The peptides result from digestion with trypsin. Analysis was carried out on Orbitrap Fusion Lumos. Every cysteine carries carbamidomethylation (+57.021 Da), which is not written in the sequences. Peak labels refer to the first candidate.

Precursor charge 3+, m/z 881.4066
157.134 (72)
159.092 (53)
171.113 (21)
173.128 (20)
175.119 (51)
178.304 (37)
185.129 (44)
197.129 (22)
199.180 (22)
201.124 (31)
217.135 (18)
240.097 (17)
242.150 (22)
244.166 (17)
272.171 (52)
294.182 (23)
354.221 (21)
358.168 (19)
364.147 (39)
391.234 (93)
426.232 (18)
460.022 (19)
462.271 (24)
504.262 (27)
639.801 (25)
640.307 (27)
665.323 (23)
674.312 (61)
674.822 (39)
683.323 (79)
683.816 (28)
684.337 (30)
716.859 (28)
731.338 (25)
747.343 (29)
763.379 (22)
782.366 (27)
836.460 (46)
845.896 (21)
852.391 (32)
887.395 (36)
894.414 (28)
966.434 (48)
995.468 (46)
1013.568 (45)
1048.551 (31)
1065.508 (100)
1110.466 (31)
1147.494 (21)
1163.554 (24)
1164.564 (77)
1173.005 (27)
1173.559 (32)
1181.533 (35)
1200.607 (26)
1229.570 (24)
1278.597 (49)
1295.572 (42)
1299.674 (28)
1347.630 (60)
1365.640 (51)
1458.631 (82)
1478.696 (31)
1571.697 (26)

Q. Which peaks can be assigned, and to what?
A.
175.119 y1+ +R
272.171 y2+ +P
504.262 y4+ +MT
747.343 y6+ +NE
894.414 y7+ +F
995.468 y8+ +T
1181.533 y10+ +AD
1295.572 y11+ +N
1458.631 y12+ +Y
1571.697 y13+ +I
1173.005 y20++
1229.570 y21++ +I
185.129 b2+ +AL
845.896 y14-H2O++
665.323 b12-H2O++
157.134 a2+
364.147 int(SEF)

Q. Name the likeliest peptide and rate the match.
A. ALISEFGTDHIYNADTFNEMTPR (probable)

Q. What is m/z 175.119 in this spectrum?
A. For m/z 175.119, the assignment is y1+: the last residue (R), charge 1+.